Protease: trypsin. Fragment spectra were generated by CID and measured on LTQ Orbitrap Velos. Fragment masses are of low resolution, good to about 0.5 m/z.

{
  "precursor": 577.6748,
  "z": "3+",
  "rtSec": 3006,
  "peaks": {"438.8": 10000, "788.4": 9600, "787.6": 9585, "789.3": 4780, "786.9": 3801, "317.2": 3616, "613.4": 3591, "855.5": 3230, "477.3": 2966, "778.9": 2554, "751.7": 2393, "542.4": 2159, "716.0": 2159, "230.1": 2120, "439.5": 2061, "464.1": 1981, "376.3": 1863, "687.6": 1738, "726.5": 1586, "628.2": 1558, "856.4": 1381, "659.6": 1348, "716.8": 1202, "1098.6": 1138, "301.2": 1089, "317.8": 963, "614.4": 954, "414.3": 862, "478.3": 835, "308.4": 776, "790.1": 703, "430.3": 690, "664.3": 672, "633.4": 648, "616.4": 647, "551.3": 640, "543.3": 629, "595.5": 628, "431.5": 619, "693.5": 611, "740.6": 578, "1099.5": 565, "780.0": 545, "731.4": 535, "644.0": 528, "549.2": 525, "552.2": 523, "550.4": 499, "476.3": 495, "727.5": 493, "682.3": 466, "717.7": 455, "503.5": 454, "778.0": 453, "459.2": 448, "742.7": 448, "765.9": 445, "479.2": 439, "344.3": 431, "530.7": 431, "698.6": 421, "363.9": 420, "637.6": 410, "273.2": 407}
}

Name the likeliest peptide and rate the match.
[TMT6plex]-ALQALEAGDRTK[TMT6plex] (secure, 99%)

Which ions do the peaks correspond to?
{"y1": 376.3, "y2": 477.3, "y3": 633.4, "y3++": 317.2, "y6++": 438.8, "y7++": 503.5, "y10++": 659.6, "y11++": 716.0, "b1": 301.2, "b2": 414.3, "b3": 542.4, "b4": 613.4, "b5": 726.5, "b6": 855.5, "b7++": 464.1, "b9": 1098.6, "b10++": 628.2, "y2-H2O": 459.2, "y3-NH3": 616.4, "y4-NH3": 731.4, "a1": 273.2, "y2 isotope": 478.3, "b3 isotope": 543.3, "b4 isotope": 614.4, "b5 isotope": 727.5, "b6 isotope": 856.4, "b9 isotope": 1099.5}

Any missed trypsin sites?
After R10; 1 in total.

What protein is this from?
Delta-1-pyrroline-5-carboxylate synthase (PECAL_4P00880, A0A8J2SHU9), residues 307 to 318.